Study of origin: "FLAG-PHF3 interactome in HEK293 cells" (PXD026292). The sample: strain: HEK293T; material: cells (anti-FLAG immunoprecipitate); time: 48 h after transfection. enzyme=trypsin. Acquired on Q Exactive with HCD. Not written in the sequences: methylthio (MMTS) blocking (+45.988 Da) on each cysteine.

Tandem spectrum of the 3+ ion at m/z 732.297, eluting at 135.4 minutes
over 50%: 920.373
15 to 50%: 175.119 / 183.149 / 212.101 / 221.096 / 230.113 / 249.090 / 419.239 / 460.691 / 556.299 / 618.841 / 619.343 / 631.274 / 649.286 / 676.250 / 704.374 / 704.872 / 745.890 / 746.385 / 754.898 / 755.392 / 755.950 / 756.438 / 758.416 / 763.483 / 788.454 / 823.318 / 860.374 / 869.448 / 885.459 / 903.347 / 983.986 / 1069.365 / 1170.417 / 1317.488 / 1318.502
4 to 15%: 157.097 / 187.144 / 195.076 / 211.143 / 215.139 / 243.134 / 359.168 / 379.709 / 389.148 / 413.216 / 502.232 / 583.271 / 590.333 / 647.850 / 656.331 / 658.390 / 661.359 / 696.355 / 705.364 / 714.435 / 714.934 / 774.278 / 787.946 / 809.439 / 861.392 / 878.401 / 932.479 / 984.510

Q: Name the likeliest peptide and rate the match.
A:
1) M[Oxidation]TGTLETQFTCPFCNHEK: 0.99

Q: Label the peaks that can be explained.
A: 221.096 a2+, 249.090 b2+, 389.148 b4-H2O+, 413.216 y3+, 460.691 y7++, 502.232 b5-H2O+, 631.274 b6-H2O+, 649.286 b6+, 676.250 y5+, 823.318 y6+, 860.374 b8-H2O+, 878.401 b8+, 903.347 y7-NH3+, 920.373 y7+, 1069.365 y8+, 1170.417 y9+, 1317.488 y10+, 1318.502 y10+ isotope